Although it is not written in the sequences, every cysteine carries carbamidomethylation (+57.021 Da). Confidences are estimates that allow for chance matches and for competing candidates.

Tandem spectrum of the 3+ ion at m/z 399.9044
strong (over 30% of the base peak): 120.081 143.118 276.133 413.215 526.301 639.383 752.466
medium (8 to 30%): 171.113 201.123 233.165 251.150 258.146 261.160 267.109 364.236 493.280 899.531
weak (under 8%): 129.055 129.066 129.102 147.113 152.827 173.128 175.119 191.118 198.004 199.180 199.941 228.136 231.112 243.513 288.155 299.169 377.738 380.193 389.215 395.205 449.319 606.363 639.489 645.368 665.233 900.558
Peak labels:
147.113: y1+ +K
413.215: y3+ +HE
526.301: y4+ +L
639.383: y5+ +L
752.466: y6+ +I
899.531: y7+ +F
171.113: b2+ +AV
228.136: b3+ +G
299.169: b4+ +A
129.102: y1-H2O+
258.146: y2-H2O+
395.205: y3-H2O+
143.118: a2+
129.066: GA internal
233.165: FI-CO internal
251.150: LH internal
261.160: FI internal
267.109: HE internal
276.133: GAF internal
364.236: LLH internal
380.193: LHE internal
389.215: GAFI internal
493.280: LLHE internal
120.081: imm F
Top candidate: AVGAFILLHEK
Confidence in the match: 0.99
Other contenders: none in contention
Modified residues: none; Calculated mass: 1196.6917 Da; Precursor error: -0.3 ppm; Matched intensity: 90%; Source protein: LOW QUALITY PROTEIN: importin-5-like (LOC113492859, A0A7E5VDK5); Protein's organism: Trichoplusia ni; Order not shown by the fragments: A1-V2, H9-E10

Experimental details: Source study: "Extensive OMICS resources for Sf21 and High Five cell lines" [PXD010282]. Species listed for the study: Spodoptera frugiperda and Trichoplusia ni. Recorded for this sample: strain: High Five; material: cells; extract: tryptic peptides, high pH reversed-phase prefractionated; method: MaxQuant Andromeda peak list, HCD FTMS. The protease used was trypsin. Processing: isotope clusters collapsed and converted to charge 1; other peaks left as measured.